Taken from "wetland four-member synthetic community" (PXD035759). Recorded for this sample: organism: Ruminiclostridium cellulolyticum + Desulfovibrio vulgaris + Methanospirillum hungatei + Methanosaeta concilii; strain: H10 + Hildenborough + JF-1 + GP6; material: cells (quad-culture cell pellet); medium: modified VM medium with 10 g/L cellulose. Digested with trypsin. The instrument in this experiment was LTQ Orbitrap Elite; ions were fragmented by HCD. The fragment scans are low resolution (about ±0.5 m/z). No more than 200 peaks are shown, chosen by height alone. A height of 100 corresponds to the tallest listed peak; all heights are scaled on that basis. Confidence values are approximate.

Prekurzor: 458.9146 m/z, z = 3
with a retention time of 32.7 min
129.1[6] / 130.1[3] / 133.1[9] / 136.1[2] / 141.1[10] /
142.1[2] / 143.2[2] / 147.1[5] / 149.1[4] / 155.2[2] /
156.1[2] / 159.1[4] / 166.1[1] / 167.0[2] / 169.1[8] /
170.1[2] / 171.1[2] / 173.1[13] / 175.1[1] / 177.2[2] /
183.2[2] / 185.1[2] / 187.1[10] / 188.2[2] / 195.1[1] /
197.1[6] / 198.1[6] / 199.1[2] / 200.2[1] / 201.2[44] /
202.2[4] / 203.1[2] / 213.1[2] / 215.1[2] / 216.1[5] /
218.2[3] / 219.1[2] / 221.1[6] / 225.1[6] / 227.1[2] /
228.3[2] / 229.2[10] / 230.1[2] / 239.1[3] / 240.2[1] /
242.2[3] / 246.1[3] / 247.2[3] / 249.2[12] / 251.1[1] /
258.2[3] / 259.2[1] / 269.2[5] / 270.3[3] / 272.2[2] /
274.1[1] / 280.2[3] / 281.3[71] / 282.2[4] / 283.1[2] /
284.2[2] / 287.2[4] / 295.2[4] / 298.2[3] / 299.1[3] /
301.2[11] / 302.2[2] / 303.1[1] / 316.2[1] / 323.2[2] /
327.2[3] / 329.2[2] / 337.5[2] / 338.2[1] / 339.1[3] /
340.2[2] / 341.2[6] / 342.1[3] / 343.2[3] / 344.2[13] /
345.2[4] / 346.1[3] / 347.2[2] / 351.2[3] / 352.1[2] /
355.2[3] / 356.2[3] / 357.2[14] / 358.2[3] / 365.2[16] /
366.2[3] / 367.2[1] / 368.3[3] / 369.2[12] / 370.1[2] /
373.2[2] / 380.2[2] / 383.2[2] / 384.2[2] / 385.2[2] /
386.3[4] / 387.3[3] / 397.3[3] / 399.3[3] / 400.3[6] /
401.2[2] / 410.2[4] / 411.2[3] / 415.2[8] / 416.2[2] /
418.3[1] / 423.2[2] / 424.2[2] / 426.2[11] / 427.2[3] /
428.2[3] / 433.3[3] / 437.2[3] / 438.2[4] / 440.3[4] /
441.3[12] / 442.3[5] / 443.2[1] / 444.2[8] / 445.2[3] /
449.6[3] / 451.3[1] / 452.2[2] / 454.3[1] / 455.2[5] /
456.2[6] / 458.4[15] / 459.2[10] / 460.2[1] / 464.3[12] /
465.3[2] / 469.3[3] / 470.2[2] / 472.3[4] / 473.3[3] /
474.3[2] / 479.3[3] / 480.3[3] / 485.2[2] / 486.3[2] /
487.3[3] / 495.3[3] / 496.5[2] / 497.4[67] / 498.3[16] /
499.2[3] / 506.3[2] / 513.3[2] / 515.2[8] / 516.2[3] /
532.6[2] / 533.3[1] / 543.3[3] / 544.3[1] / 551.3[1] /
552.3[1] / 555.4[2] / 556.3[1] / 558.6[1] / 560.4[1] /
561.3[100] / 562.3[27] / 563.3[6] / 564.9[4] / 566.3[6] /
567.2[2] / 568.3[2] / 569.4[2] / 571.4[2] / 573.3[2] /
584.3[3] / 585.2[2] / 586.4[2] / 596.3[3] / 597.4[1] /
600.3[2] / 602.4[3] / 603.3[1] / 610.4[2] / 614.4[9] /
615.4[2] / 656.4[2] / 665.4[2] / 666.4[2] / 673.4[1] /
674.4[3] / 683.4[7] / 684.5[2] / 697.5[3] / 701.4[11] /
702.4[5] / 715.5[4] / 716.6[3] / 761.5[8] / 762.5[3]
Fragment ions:
a2 201.2
y2 218.2
b2 229.2
y5++ 281.3
b3 357.2
b3 13C 358.2
y3 365.2
y3 13C 366.2
b4-H2O 426.2
b4 444.2
b4 13C 445.2
y4 464.3
y4 13C 465.3
y5 561.3
y5 13C 562.3
b6 614.4
b6 13C 615.4
y6 674.4
b7 701.4
b7 13C 702.4
y7 761.5
y7 13C 762.5
Best match: DIQSAVSIPVM[+15.9949]AK
Confidence: 0.99
Modified residues: oxidation on M11
Calculated mass: 1373.7225 Da
Mass error: -0.3 ppm
Explained intensity: 36%
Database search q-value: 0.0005
Taxon: Ruminiclostridium cellulolyticum
Neutral mass: 1373.722 Da
Residues the ladder does not order: D1-I2, A5-V6, A12-K13